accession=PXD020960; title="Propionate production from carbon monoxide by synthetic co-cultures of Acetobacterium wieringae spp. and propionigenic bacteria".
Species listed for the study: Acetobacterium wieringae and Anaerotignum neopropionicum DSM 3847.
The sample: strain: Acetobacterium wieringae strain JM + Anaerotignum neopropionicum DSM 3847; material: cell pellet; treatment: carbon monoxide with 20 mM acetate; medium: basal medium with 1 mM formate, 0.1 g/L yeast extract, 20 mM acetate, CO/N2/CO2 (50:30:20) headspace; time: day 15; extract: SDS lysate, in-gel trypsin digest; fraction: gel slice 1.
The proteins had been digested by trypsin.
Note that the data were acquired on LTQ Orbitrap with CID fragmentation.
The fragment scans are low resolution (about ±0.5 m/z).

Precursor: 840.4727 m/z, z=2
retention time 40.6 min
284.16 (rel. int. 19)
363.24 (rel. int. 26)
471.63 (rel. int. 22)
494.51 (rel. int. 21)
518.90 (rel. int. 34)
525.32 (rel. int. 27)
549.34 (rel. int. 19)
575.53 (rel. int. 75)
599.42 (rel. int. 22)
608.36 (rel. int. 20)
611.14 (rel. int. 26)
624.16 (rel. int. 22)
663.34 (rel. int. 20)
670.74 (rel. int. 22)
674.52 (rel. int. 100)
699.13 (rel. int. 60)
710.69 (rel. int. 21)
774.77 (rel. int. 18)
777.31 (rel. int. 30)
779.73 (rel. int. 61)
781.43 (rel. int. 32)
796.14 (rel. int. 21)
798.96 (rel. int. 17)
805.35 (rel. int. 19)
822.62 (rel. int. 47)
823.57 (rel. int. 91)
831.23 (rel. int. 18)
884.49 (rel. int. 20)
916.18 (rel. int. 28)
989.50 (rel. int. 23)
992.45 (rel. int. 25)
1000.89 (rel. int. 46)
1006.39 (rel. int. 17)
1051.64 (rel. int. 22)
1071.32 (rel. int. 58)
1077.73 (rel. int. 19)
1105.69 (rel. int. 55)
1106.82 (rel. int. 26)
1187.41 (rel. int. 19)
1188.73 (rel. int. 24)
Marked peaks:
363.24,y3 +TSR
575.53,y5 +PD
674.52,y6 +V
1000.89,y9 +VQV
699.13,y13^2
284.16,b3 +LGL
779.73,b8
1105.69,b11 +QVV
549.34,b6-18
1106.82,b11 isotope
Sequence: LGLPADIVQVVPDTSR [0.90]
Modifications: none
Elemental formula: C74H126N20O24
Monoisotopic mass: 1678.9254 Da
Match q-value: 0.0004
Source protein: Gamma-glutamyl phosphate reductase (proA, A0A136WDJ8)
Organism: Anaerotignum neopropionicum
Order not shown by the fragments: L1-L3, P4-I7, Q9-V10, P12-D13, T14-R16